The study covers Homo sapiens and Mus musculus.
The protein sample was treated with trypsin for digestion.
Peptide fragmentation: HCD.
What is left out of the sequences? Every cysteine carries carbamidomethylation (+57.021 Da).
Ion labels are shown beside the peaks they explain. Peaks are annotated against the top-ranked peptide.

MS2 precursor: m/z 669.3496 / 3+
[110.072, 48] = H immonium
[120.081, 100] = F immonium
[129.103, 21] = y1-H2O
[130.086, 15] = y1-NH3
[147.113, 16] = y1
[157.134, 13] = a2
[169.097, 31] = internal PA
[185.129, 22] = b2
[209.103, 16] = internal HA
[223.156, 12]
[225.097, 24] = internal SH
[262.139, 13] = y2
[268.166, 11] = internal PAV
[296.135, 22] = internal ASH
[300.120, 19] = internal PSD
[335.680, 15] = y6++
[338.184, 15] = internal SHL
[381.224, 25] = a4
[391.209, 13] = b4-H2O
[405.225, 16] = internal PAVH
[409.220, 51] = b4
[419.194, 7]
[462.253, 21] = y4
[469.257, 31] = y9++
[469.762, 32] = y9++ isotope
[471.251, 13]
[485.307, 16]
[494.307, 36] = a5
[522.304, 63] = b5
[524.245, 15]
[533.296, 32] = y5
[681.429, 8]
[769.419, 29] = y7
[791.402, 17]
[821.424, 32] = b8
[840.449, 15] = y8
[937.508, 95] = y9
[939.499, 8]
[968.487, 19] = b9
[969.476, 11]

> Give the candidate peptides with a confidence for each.
LASHLPSDFTPAVHASLDK (99%)

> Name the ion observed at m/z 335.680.
That's y6++ at m/z 335.680, in other words the last 6 residues (HASLDK), charge 2+.